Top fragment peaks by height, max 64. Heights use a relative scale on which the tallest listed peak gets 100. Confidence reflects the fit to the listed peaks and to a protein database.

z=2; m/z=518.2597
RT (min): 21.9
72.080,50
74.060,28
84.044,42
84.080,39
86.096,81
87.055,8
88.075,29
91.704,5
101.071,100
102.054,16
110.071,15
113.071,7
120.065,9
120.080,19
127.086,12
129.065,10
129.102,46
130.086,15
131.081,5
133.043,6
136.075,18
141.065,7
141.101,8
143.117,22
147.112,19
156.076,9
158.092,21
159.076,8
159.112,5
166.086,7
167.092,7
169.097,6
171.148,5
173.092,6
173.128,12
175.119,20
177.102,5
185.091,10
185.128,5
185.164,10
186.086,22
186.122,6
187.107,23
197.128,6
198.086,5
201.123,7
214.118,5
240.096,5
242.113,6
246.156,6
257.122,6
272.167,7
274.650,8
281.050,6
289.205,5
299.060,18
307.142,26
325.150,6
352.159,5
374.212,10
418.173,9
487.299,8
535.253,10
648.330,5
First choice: [Carbamidomethyl]-AGTTLVEC[Carbamidomethyl]K (65%)
Ion assignments: 72.08 is imm(V), 74.06 is imm(T), 84.04 is imm(E-H2O), 84.08 is imm(K-NH3), 86.10 is imm(L/I), 101.07 is a1, 102.05 is imm(E), 129.07 is b1, 129.10 is y1-H2O, 130.09 is y1-NH3, 133.04 is imm(C(cam)), 147.11 is y1, 158.09 is a2, 186.09 is b2, 307.14 is y2, 418.17 is y3-H2O, 535.25 is y4, 648.33 is y5

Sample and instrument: Proteolysis was carried out with trypsin. For these spectra the fragmentation method was HCD.